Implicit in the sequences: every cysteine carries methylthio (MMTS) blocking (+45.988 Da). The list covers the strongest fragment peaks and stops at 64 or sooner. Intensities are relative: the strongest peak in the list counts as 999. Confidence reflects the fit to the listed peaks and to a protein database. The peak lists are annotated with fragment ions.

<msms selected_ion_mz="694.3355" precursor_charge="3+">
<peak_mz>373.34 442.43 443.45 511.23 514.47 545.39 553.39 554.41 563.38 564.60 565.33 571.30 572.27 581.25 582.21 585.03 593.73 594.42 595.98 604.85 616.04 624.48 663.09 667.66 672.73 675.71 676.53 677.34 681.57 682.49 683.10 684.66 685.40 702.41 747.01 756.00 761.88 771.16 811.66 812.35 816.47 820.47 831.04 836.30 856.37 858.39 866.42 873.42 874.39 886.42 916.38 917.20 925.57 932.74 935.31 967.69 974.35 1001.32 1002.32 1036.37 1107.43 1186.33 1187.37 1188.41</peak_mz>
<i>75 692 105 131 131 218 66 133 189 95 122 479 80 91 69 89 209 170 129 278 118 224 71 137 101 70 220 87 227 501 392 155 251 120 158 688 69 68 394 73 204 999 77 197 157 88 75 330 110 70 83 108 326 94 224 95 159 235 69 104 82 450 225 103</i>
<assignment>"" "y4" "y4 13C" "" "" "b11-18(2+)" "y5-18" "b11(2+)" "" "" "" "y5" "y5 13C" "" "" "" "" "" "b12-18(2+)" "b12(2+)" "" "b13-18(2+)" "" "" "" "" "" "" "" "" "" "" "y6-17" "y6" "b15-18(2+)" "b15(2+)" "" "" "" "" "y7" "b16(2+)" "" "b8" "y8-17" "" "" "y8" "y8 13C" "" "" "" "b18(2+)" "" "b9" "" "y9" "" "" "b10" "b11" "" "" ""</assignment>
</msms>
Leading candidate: KAACDTSLVTATGNMEPIGR 99%
Modifications: only the fixed ones; Calculated mass: 2079.9751 Da; Precursor error: +4.6 ppm; Bond coverage: 10 of 19; Organism: Bemisia tabaci; Stretches of unproven order: K1-L8, P17-I18, G19-R20

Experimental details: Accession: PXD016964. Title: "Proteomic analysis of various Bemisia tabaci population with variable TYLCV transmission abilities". The biological source of the sample is Bemisia tabaci. The digest was prepared with trypsin. What were the spectra measured on? LTQ Orbitrap Velos. Fragment masses are of low resolution, good to about 0.5 m/z.